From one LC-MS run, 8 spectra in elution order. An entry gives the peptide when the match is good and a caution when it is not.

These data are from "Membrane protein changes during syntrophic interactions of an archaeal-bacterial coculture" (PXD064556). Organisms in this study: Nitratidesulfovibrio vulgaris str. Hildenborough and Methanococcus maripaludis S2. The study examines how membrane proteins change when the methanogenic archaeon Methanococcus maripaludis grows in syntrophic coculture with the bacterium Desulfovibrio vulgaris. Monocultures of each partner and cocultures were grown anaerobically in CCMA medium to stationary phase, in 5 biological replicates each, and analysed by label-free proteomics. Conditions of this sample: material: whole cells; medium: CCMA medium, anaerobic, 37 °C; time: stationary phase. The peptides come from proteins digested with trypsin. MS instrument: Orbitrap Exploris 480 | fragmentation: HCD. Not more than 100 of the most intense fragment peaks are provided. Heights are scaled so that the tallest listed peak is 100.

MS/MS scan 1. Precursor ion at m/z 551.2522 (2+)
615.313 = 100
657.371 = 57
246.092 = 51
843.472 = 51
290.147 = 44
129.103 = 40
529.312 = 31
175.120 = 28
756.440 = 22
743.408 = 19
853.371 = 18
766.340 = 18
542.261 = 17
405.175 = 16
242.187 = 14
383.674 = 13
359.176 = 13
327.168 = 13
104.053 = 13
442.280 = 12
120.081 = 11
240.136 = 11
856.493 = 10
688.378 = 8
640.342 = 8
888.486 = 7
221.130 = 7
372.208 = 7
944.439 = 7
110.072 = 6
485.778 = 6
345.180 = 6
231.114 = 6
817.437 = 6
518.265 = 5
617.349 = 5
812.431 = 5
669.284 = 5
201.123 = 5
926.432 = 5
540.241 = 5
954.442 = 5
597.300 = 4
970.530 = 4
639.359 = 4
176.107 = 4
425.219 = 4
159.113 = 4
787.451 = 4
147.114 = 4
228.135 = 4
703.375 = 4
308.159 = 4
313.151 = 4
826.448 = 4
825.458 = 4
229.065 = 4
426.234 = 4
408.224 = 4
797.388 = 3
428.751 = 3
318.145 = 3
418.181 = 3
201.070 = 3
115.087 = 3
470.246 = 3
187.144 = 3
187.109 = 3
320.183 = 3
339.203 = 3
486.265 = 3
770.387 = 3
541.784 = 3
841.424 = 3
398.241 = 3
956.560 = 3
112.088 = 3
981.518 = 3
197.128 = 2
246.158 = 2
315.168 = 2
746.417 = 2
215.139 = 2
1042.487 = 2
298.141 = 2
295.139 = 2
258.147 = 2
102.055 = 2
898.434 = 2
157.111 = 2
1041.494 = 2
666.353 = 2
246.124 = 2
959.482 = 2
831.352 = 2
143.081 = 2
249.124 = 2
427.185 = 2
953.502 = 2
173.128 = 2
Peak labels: y1 +R at 175.12, y3 +YS at 425.22, y4 +D at 540.24, y5 +E at 669.28, y6 +P at 766.34, y6++ at 383.67, y7 +S at 853.37, y7++ at 427.19, b2 +FT at 249.12, y1-H2O at 157.11, y7-H2O++ at 418.18, b2-H2O at 231.11, b3-H2O at 318.15, a2 at 221.13, a3 at 308.16, immonium E at 102.06, immonium R-NH3 at 112.09, immonium F at 120.08
Likeliest peptide: FTSPEDYSR 90%
Chemical formula: C48H68N12O18 | Intensity explained: 15% | Backbone bonds with an ion: 6 of 8
Further peaks fit a co-eluting peptide: GSISVQSPVAR (2+, m/z 550.81): y2 at 246.16, b3 at 258.15, b4 at 345.18, y4 at 442.28, y5 at 529.31, y6 at 657.37, y7 at 756.44, y8 at 843.47, y9 at 956.56

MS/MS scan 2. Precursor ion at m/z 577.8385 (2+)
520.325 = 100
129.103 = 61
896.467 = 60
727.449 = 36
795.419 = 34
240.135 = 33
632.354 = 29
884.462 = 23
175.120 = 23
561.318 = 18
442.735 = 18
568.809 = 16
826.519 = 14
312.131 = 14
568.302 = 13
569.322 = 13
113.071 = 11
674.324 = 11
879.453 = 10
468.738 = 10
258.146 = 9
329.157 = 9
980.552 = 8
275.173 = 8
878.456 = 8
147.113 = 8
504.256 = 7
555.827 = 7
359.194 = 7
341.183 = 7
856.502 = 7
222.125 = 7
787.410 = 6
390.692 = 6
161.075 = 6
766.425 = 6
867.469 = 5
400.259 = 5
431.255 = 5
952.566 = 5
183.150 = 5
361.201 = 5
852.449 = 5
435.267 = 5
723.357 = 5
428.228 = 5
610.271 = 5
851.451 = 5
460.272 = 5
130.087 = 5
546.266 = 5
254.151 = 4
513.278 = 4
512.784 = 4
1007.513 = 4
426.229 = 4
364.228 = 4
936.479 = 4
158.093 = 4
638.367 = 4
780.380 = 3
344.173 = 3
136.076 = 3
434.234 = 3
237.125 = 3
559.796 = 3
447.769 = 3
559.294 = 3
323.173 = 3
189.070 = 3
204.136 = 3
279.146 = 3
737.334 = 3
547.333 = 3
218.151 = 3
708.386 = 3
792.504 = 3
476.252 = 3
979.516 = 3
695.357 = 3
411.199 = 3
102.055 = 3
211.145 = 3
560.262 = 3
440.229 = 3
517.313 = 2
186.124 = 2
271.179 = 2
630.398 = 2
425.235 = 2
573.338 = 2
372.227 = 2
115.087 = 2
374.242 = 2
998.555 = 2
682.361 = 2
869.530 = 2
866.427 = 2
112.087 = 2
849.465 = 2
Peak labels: y1 +R at 175.12, y4 +QTL at 517.31, y5 +L at 630.40, y6 +P at 727.45, y6++ at 364.23, y7 +V at 826.52, y9++ +GR at 520.33, b3 +DGR at 329.16, b4 +V at 428.23, b6 +PL at 638.37, b7 +Q at 766.43, b8 +T at 867.47, b8++ at 434.23, b9 +L at 980.55, y1-NH3 at 158.09, y2-NH3 at 271.18, y3-NH3 at 372.23, b3-NH3 at 312.13, b4-NH3 at 411.20, b8-H2O at 849.47, b8-H2O++ at 425.24, a9 at 952.57, precursor-NH3++ at 569.32, immonium R-NH3 at 112.09
Likeliest peptide: DGRVPLQTLR 99%
Chemical formula: C49H87N17O15 | Intensity explained: 31% | Backbone bonds with an ion: 8 of 9
Further peaks fit a co-eluting peptide: EKTYATVWR (2+, m/z 577.31): b2 at 258.15, b3 at 359.19, y2 at 361.20, y3 at 460.27, y4 at 561.32, y5 at 632.35, y6 at 795.42, y7 at 896.47

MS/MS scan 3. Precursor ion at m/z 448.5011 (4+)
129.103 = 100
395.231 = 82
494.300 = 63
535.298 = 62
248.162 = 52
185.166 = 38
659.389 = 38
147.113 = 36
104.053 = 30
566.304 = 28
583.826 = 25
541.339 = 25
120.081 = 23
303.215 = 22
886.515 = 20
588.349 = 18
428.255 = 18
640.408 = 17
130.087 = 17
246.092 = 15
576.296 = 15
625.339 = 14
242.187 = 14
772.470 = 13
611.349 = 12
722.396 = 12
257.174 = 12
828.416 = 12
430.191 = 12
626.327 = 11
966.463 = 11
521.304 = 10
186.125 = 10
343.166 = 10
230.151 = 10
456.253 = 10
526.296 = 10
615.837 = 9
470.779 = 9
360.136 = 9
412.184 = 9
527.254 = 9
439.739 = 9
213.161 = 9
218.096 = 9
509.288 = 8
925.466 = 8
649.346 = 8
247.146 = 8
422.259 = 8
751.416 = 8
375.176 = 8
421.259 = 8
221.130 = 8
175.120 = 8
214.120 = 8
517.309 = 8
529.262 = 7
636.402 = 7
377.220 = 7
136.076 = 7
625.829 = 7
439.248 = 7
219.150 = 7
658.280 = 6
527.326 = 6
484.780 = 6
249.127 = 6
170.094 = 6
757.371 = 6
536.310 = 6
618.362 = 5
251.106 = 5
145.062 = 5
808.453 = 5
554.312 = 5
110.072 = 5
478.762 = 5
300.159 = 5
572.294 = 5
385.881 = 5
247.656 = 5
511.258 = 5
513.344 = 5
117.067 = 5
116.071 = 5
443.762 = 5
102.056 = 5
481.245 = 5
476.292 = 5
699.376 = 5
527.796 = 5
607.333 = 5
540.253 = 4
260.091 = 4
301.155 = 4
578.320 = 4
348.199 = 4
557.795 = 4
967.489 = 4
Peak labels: y1 +K at 147.11, y2 +T at 248.16, y3 +F at 395.23, y4 +V at 494.30, y4++ at 247.66, y5 +M at 625.34, y6 +P at 722.40, y8 +DE at 966.46, y10++ +GK at 576.30, y11++ +V at 625.83, b2 +IK at 242.19, b4 +GE at 428.26, b5 +I at 541.34, b6 +V at 640.41, b9++ +GKD at 470.78, b10++ +E at 535.30, b11++ +P at 583.83, b12++ +M at 649.35, y1-H2O at 129.10, y1-NH3 at 130.09, y2-H2O at 230.15, y2-NH3++ at 116.07, y3-H2O at 377.22, y4-H2O at 476.29, y5-H2O at 607.33, b10-H2O++ at 526.30, a5 at 513.34, int(IV-CO) at 185.17, int(KG) at 186.13, int(IV) at 213.16, int(VF-CO) at 219.15, int(FT-CO) at 221.13, int(VF) at 247.15, int(FT) at 249.13, int(GEI) at 300.16, int(GKD) at 301.16, immonium E at 102.06, immonium M at 104.05, immonium F at 120.08
Likeliest peptide: IKGEIVGKDEPMVFTK 99%
Chemical formula: C81H135N19O24S | Intensity explained: 60% | Backbone bonds with an ion: 12 of 15

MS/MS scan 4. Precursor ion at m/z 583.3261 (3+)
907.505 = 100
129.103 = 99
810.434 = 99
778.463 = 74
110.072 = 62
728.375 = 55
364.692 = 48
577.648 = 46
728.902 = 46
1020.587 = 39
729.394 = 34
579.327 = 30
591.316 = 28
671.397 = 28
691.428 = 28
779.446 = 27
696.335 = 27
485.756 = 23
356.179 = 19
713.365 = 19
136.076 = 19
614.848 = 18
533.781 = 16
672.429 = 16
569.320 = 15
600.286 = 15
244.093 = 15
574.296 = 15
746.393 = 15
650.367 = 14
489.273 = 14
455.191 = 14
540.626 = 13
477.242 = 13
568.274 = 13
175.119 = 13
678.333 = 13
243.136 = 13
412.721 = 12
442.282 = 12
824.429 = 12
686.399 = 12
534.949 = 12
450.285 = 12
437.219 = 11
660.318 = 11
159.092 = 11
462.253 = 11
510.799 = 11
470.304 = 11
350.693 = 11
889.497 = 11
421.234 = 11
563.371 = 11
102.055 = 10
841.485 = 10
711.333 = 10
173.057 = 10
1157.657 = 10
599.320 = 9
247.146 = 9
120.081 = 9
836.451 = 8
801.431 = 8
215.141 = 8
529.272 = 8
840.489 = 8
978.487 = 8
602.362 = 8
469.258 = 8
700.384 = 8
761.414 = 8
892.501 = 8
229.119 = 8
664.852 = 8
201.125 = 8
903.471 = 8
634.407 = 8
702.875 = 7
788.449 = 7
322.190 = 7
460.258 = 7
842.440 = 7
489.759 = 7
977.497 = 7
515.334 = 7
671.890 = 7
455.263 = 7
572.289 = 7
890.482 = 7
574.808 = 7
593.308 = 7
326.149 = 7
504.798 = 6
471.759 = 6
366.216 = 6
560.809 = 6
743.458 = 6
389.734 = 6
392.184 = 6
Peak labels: no assignments
Likeliest peptide: no peptide assigned

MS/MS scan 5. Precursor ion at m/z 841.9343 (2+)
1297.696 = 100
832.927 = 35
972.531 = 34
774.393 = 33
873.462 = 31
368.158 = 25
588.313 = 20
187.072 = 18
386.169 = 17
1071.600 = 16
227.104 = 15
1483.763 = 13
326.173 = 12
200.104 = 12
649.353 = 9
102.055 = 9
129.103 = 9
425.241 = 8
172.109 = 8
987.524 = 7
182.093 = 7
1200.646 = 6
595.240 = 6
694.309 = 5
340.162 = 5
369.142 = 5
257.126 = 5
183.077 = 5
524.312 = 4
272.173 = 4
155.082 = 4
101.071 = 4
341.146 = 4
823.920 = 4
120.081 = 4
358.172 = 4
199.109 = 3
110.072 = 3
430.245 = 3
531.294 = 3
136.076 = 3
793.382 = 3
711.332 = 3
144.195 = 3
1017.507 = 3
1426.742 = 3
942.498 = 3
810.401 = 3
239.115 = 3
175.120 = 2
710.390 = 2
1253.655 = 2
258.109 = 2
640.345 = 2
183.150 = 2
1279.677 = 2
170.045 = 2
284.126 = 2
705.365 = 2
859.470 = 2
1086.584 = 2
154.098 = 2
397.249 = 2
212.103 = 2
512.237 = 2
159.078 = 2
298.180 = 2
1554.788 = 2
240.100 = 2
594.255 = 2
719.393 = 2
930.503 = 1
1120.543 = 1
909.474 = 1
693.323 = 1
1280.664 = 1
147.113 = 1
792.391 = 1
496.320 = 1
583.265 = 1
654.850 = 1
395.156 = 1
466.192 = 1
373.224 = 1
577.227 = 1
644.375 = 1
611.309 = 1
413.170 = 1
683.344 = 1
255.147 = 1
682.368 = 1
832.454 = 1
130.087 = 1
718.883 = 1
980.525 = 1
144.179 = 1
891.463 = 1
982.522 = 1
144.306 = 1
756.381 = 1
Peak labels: y1 +R at 175.12, y2 +P at 272.17, y3 +T at 373.22, y4 +G at 430.25, y5 +T at 531.29, y6 +G at 588.31, y7 +W at 774.39, y8 +V at 873.46, y9 +V at 972.53, y10 +V at 1071.60, y11 +E at 1200.65, y12 +P at 1297.70, y12++ at 649.35, y13 +E at 1426.74, y14 +G at 1483.76, y15 +A at 1554.79, b2 +QA at 200.10, b3 +G at 257.13, b4 +E at 386.17, b7 +PEV at 711.33, b8 +V at 810.40, b9 +V at 909.47, y2-NH3 at 255.15, y7-H2O at 756.38, y12-H2O at 1279.68, y12-NH3 at 1280.66, y12-H2O++ at 640.35, y13-NH3++ at 705.37, b2-H2O at 182.09, b2-NH3 at 183.08, b3-H2O at 239.12, b3-NH3 at 240.10, b4-H2O at 368.16, b4-NH3 at 369.14, b5-NH3 at 466.19, b6-H2O at 594.26, b6-NH3 at 595.24, b7-H2O at 693.32, b7-NH3 at 694.31, b8-H2O at 792.39, b8-NH3 at 793.38, b9-H2O at 891.46, a1 at 101.07, a2 at 172.11, a4 at 358.17, a7 at 683.34, precursor-H2O++ at 832.93, int(GT) at 159.08, int(GE) at 187.07, int(TP) at 199.11, int(EP) at 227.10, int(AGE) at 258.11, int(GEP) at 284.13, int(PEV) at 326.17, int(GEPE) at 413.17, int(PEVV) at 425.24, int(PEVVV) at 524.31, int(PEVVVW) at 710.39, immonium E at 102.06
Likeliest peptide: QAGEPEVVVWGTGTPR 99%
Chemical formula: C74H115N21O24 | Intensity explained: 85% | Backbone bonds with an ion: 15 of 15

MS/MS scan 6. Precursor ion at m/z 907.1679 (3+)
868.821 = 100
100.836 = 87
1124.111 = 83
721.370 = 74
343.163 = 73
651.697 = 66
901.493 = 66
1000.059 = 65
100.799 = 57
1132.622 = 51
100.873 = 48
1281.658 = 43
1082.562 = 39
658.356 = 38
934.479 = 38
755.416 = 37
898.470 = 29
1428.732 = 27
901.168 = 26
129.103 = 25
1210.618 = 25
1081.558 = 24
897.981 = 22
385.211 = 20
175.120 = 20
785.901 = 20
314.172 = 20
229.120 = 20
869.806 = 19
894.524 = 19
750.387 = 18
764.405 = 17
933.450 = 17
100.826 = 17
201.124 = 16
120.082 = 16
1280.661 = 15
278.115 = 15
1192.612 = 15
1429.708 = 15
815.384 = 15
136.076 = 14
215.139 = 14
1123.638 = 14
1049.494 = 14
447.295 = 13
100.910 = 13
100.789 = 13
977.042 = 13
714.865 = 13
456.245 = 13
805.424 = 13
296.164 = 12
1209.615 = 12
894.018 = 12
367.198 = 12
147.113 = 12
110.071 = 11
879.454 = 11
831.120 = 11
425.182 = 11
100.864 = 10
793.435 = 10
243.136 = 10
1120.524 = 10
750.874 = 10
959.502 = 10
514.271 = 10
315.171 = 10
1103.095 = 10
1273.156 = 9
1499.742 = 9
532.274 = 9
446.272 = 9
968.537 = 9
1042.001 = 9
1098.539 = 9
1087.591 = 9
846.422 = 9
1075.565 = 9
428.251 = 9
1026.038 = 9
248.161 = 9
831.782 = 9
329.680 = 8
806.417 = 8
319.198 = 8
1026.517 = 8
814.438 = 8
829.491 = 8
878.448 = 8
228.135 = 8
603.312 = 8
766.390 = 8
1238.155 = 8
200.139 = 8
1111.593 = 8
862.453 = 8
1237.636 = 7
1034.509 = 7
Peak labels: y1 +R at 175.12, y7 at 721.37, y9 +PD at 933.45, y14++ at 764.41, y18++ at 977.04, y21++ +PVD at 1132.62, y23+++ +NI at 831.12, y24+++ +L at 868.82, b2 +DL at 229.12, b3 +N at 343.16, b4 +I at 456.25, b15++ at 829.49, b16++ +E at 894.02, b18++ +PD at 1000.06, y18-NH3++ at 968.54, y19-NH3++ at 1026.04, y21-NH3++ at 1124.11, a2 at 201.12, a3 at 315.17, a4 at 428.25, precursor-NH3+++ at 901.49, b16++ 13C at 894.52
Likeliest peptide: DLNIPVDIVGRPIVREPDGLAMSSR 90%
Chemical formula: C117H199N35O37S | Intensity explained: 35% | Backbone bonds with an ion: 10 of 24
Further peaks fit a co-eluting peptide: ELAAFAQFGSDLDKATK (2+, m/z 906.47): y1 at 147.11, b2 at 243.14, y2 at 248.16, b3 at 314.17, y3 at 319.20, b4 at 385.21, y4 at 447.30, b6 at 603.31, b8 at 878.45, y10 at 1081.56, y11 at 1209.62, y12 at 1280.66

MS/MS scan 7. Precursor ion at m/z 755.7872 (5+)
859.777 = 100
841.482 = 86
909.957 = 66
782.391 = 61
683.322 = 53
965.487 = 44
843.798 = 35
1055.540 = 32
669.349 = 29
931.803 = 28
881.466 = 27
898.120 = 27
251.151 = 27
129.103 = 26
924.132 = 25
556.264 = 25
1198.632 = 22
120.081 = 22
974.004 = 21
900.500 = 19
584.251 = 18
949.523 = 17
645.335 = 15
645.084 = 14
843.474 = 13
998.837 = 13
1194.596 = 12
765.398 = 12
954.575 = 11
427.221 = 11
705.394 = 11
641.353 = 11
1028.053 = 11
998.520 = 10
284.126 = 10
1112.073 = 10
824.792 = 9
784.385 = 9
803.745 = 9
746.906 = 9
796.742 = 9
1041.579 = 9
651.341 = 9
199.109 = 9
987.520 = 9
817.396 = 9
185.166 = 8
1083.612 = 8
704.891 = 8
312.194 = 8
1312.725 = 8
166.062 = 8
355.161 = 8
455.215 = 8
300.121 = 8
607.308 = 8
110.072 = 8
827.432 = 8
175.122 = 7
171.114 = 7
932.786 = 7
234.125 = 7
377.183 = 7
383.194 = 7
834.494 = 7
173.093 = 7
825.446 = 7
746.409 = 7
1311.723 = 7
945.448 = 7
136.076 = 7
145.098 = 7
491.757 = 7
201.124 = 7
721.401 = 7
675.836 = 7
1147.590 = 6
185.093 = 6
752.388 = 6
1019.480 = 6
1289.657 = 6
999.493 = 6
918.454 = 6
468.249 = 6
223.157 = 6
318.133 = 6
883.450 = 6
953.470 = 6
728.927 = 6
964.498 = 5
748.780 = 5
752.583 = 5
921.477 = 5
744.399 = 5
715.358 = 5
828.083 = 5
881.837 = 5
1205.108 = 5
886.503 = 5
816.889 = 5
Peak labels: y1 +R at 175.12, y12++ at 675.84, y17++ at 909.96, y18++ +K at 974.00, y19++ +Y at 1055.54, y20++ +L at 1112.07, y21++ +A at 1147.59, y21+++ at 765.40, y22++ +D at 1205.11, y22+++ at 803.75, y23+++ +A at 827.43, y24+++ +P at 859.78, y25+++ +D at 898.12, y26+++ +T at 931.80, y27+++ +T at 965.49, y28+++ +V at 998.52, b4 at 455.22, b5 +E at 584.25, b6 +V at 683.32, b7 +V at 782.39, b8 +V at 881.47, b9++ +T at 491.76, b9-H2O at 964.50, precursor-NH3^5 at 752.39, int(PS) at 185.09, int(VT) at 201.12, int(DPA) at 284.13, int(TTD-H2O) at 300.12, int(TTD) at 318.13, int(PADA) at 355.16, int(PADAL) at 468.25, immonium H at 110.07, immonium Y at 136.08, precursor-NH3^5 13C at 752.58
Likeliest peptide: VSHMEVVVTTDPADALYKPSANVLMESVGQSMGRR 99%
Chemical formula: C160H264N46O53S3 | Intensity explained: 46% | Backbone bonds with an ion: 17 of 34
Further peaks fit a co-eluting peptide: TPIDEIPVEIVER (2+, m/z 755.42): b2 at 199.11, b3 at 312.19, b4 at 427.22, b5 at 556.26, b6 at 669.35, y7 at 841.48, y8 at 954.58, y9 at 1083.61, y10 at 1198.63, y11 at 1311.72

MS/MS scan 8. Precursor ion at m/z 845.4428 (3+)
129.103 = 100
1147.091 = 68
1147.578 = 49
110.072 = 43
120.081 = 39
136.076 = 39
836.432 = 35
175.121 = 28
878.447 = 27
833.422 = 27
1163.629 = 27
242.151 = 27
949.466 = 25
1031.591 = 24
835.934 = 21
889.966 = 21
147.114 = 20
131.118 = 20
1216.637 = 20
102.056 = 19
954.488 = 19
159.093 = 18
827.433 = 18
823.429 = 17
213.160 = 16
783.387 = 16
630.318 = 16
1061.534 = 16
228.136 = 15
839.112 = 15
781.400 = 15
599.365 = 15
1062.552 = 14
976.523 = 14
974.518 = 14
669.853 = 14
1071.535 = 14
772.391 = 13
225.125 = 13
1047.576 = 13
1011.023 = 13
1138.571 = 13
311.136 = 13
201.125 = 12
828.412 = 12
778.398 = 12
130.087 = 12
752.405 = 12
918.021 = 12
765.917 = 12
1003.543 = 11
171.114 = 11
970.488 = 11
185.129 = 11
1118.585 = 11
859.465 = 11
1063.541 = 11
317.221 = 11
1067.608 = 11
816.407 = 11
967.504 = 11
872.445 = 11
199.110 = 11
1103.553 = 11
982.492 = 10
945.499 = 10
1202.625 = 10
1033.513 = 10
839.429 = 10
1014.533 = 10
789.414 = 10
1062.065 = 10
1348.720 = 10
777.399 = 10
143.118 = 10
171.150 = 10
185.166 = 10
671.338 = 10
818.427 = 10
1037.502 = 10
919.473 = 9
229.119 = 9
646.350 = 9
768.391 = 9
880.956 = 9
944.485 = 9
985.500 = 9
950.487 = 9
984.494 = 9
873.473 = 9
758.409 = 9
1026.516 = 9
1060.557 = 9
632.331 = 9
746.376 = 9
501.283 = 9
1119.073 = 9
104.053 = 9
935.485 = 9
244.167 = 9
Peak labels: y1 +R at 175.12, y5 at 501.28, y6 +E at 630.32, y7 +F at 777.40, y8 +T at 878.45, y9 +A at 949.47, y10 +L at 1062.55, y12++ +KT at 646.35, y13 +G at 1348.72, y16++ +MAD at 833.42, y17++ +L at 889.97, y18++ +E at 954.49, y19++ +L at 1011.02, y20++ +T at 1061.53, y21++ +N at 1118.59, y22++ +G at 1147.09, b2 +LQ at 242.15, b10 at 1071.54, y17-H2O++ at 880.96, y22-NH3++ at 1138.57, b2-NH3 at 225.13, b9-H2O at 982.49, b18-NH3++ at 944.49, precursor-H2O+++ at 839.43, immonium E at 102.06, immonium M at 104.05, immonium F at 120.08
Likeliest peptide: LQGNTLELMADGKTLATFEAASPR 99%
Chemical formula: C109H180N30O37S | Intensity explained: 31% | Backbone bonds with an ion: 17 of 23